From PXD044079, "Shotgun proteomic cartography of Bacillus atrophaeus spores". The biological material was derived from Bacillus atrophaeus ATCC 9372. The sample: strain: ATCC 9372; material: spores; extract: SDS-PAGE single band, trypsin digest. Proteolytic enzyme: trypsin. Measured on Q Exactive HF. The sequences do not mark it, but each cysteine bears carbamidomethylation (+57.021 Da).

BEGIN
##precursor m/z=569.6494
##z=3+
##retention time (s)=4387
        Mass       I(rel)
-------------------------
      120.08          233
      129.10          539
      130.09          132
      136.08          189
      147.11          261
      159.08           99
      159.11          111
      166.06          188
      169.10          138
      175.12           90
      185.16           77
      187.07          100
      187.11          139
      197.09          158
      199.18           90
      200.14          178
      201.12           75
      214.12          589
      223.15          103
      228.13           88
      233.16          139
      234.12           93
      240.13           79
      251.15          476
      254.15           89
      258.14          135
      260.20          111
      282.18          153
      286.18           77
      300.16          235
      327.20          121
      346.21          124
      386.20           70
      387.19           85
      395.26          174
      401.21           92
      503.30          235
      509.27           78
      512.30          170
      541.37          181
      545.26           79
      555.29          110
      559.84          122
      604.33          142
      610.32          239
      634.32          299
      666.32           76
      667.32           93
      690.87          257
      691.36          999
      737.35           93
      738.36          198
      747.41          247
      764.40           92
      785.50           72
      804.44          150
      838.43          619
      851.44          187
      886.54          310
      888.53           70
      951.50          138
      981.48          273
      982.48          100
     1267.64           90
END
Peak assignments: 147.11 = y1 +K; 346.21 = y3 +AQ; 509.27 = y4 +Y; 610.32 = y5 +T; 981.48 = y8 +EEI; 555.29 = y9^2 +K; 1267.64 = y11 +SA; 634.32 = y11^2; 690.87 = y12^2 +L; 747.41 = y13^2 +L; 804.44 = y14^2 +N; 214.12 = b2 +VN; 327.20 = b3 +L; 129.10 = y1-H2O; 130.09 = y1-NH3; 258.14 = y2-NH3; 197.09 = b2-NH3; 387.19 = KEE internal; 136.08 = Imm-Y
Potential peptides:
  VNLLSAKEEITYAQK (99%)
Mass error: +0.8 ppm
Share of listed intensity explained: 35%
Bond coverage: 10 of 14
Protein: RNA polymerase sigma factor SigA (sigA, A0ABM5LZD1)
Protein positions: 114-128
Taxon: Bacillus atrophaeus
Neutral mass: 1705.926 Da